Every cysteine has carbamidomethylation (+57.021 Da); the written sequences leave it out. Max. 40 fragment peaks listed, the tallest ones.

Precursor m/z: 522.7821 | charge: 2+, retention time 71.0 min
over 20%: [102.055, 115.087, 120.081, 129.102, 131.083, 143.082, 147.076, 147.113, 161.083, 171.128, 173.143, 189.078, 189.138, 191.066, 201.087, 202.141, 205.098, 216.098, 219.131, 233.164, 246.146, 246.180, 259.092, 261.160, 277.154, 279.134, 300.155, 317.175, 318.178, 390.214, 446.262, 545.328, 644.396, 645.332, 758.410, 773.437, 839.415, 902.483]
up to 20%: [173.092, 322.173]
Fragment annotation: 147.113 [y1+ +K], 246.180 [y2+ +V], 446.262 [y4+ +AE], 545.328 [y5+ +V], 644.396 [y6+ +V], 773.437 [y7+ +E], 902.483 [y8+ +E], 143.082 [b2+ +AA], 129.102 [y1-H2O+], 115.087 [a2+], 300.155 [int VAE], 102.055 [Imm-E]
Best match: AAEEVVAEVK
Match confidence: very strong, 99%
Monoisotopic mass: 1043.5499 Da | Precursor mass error: -0.2 ppm | Bond coverage: 7 of 9 | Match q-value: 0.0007 | Protein match: Uncharacterized protein (LOC112283477, A0A2K1KGV3) | Species: Physcomitrium patens

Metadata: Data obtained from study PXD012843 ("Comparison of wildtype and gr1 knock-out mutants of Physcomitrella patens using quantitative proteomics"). Biological source: Physcomitrium patens. Protease used: trypsin. MS2 spectra: HCD, acquired on Q Exactive.